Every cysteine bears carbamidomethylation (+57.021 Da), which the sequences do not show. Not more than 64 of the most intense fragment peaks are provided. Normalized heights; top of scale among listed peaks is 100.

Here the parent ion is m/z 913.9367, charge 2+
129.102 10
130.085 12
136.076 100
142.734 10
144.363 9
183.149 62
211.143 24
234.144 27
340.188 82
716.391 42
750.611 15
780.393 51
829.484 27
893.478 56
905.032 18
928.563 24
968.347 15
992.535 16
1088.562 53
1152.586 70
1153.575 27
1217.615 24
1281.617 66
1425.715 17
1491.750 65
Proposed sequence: GDYPLECVLTM(+15.99)ANISK, probability 0.90
Modifications: oxidation on M11 | Chemical formula: C78H127N19O27S2 | Calculated monoisotopic mass: 1825.8590 Da | Bonds covered: 7 of 15 | Protein: Pyruvate kinase (LOC113500423, A0A7E5W8P4) | Protein's organism: Trichoplusia ni | Neutral mass: 1825.859 Da | Order taken from the database: G1-Y3, P4-L5, T10-I14, S15-K16
Peak identities: y2 (234.144) | y7 (780.393) | y8 (893.478) | y9 (992.535) | y10 (1152.586) | y11 (1281.617) | y13 (1491.750) | y1-H2O (129.102) | y1-NH3 (130.085) | y7-CH4SO (716.391) | y11-CH4SO (1217.615) | internal-PL-CO (183.149) | internal-PL (211.143) | internal-PLE (340.188) | immonium Y (136.076)

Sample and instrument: Organisms in this study: Spodoptera frugiperda and Trichoplusia ni. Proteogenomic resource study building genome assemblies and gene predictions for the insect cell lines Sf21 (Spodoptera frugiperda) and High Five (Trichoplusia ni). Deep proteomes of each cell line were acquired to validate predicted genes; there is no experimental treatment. Experimental condition: strain: High Five; material: cells; extract: tryptic peptides, high pH reversed-phase prefractionated; method: MaxQuant Andromeda peak list, HCD FTMS. The peptides result from digestion with trypsin. Where isotope peaks gave a fragment's charge, it was converted to its singly charged m/z.